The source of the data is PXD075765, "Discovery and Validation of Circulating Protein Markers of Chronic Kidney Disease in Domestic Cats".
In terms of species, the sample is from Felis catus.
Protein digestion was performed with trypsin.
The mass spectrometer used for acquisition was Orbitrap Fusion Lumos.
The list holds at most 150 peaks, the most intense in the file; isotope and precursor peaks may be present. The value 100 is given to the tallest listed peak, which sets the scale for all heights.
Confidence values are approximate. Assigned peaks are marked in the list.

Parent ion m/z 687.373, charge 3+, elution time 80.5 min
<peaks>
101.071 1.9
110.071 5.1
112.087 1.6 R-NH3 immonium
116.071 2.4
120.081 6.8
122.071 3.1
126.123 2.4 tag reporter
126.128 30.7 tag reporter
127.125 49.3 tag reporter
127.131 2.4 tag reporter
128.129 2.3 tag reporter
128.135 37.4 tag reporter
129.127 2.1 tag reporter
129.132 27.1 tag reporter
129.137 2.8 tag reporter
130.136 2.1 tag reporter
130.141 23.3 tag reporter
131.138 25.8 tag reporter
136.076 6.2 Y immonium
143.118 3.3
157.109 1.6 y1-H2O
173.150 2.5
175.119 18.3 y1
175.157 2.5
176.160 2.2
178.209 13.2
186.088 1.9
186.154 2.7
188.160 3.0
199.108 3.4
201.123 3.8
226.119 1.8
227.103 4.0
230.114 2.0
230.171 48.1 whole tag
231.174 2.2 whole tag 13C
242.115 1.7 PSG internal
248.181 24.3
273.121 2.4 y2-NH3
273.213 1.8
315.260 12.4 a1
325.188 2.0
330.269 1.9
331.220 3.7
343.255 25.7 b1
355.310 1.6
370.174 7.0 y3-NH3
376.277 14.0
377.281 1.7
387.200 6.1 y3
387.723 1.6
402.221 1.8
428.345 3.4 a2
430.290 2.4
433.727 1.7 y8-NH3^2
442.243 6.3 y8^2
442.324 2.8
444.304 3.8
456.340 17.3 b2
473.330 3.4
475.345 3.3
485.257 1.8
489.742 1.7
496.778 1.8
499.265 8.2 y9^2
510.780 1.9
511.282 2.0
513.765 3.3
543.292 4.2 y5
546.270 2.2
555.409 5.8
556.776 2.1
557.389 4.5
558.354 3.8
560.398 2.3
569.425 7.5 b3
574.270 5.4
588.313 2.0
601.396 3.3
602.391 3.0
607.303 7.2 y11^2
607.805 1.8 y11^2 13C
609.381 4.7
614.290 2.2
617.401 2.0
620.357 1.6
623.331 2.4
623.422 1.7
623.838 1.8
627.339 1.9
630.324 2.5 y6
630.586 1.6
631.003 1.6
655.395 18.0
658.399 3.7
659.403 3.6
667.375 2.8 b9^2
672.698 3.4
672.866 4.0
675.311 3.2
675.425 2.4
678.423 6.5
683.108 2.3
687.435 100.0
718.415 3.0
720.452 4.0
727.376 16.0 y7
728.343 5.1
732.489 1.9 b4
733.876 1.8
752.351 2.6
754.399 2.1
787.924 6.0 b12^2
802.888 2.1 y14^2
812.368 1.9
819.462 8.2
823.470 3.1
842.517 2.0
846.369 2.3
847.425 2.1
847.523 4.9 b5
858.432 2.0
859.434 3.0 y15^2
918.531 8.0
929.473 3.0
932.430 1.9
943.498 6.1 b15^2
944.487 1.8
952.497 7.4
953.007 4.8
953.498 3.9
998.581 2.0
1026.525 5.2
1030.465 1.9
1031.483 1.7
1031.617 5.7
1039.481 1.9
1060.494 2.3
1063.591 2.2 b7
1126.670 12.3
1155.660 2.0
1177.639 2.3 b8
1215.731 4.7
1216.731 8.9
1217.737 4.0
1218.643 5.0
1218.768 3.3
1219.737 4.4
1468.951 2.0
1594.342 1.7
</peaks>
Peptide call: [+229.1629]-LLIYDN[+0.9840]TNRPSGVPDR
Conf.: possible, 50%
Runners-up: [+229.1629]-LLIYDNTN[+0.9840]RPSGVPDR [possible, 45%]
The peaks do not settle the modification site.
Species: Felis catus | Observed mass: 2059.097 Da